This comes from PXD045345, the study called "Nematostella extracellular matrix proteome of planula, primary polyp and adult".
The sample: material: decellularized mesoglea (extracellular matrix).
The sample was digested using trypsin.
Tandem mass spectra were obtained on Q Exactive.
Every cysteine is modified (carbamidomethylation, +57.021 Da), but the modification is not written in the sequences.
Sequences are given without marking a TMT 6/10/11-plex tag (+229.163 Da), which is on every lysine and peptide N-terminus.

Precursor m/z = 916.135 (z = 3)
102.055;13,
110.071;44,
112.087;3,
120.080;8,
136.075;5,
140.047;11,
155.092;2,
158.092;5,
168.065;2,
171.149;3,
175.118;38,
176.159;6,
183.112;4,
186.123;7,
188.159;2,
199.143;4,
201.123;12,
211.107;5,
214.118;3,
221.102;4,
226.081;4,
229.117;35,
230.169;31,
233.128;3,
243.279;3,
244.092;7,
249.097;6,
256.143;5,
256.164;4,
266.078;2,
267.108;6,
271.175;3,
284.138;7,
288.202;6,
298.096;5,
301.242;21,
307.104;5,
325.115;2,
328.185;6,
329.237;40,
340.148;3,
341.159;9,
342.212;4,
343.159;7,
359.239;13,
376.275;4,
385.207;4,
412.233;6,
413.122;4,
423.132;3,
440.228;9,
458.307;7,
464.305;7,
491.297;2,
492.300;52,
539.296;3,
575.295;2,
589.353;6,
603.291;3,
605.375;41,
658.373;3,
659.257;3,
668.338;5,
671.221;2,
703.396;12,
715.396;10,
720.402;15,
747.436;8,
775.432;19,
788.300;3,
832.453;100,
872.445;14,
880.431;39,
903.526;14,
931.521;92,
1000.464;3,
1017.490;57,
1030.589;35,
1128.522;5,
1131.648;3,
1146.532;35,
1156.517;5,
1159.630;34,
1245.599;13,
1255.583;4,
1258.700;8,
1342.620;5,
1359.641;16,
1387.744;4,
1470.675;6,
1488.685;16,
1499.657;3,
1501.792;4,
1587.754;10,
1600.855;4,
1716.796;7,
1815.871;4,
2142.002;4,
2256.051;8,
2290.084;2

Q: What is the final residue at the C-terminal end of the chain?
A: R, that is, arginine.

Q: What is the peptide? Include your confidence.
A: VYPWGVVEVENVEHCDFVALR (confidence 99%)

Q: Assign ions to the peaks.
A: 175.118: y1+, 288.202: y2+, 359.239: y3+, 458.307: y4+, 605.375: y5+, 720.402: y6+, 880.431: y7+, 1017.490: y8+, 1146.532: y9+, 1245.599: y10+, 1359.641: y11+, 1488.685: y12+, 1587.754: y13+, 1716.796: y14+, 1815.871: y15+, 329.237: b1+, 492.300: b2+, 589.353: b3+, 775.432: b4+, 832.453: b5+, 931.521: b6+, 1030.589: b7+, 1159.630: b8+, 1258.700: b9+, 1387.744: b10+, 1501.792: b11+, 1600.855: b12+, 2142.002: b16+, 158.092: y1-NH3+, 271.175: y2-NH3+, 342.212: y3-NH3+, 1000.464: y8-NH3+, 1128.522: y9-H2O+, 1342.620: y11-NH3+, 1470.675: y12-H2O+, 301.242: a1+, 464.305: a2+, 747.436: a4+, 903.526: a6+, 171.149: internal VV-CO, 186.123: internal NV-CO, 199.143: internal VV, 201.123: internal VE-CO, 211.107: internal VE-H2O, 214.118: internal NV, 226.081: internal EN-H2O, 229.117: internal VE, 244.092: internal EN, 249.097: internal EH-H2O, 256.143: internal PW-CO, 256.164: internal GVV, 267.108: internal EH, 284.138: internal PW, 298.096: internal HC, 328.185: internal VVE, 341.159: internal PWG, 343.159: internal VEN, 385.207: internal GVVE, 413.122: internal HCD, 423.132: internal CDF, 440.228: internal PWGV, 539.296: internal PWGVV, 668.338: internal PWGVVE, 102.055: E immonium, 110.071: H immonium, 112.087: R-NH3 immonium, 120.080: F immonium, 136.075: Y immonium, 230.169: cleaved tag

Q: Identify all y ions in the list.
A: y1, y2, y3, y4, y5, y6, y7, y8, y9, y10, y11, y12, y13, y14 and y15.